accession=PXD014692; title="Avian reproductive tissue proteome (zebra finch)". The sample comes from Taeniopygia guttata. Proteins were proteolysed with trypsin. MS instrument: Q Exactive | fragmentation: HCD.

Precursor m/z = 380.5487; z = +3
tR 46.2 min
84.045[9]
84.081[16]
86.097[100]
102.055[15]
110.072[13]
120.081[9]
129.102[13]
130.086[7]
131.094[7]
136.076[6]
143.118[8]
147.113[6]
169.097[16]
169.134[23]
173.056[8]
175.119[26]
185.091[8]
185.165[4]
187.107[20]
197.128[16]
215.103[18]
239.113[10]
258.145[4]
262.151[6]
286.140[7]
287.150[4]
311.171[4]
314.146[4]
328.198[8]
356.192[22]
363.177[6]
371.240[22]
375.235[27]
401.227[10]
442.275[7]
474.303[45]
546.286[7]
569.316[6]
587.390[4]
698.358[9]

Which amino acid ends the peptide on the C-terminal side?
The residue is arginine (R).

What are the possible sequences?
FRPPAEAPVR
Certainty: 99%

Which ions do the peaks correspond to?
175.119 [y1], 371.240 [y3], 442.275 [y4], 401.227 [b3], 569.316 [b5], 698.358 [b6], 287.150 [b2-NH3], 84.045 [immonium E-H2O], 102.055 [immonium E], 120.081 [immonium F]

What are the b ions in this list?
b3, b5 and b6.

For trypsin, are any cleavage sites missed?
No, none.

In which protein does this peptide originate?
Neudesin neurotrophic factor (NENF, A0A674HJH3), residues 41 to 50.

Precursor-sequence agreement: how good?
Theory gives m/z 380.5489; the error is then -0.4 ppm.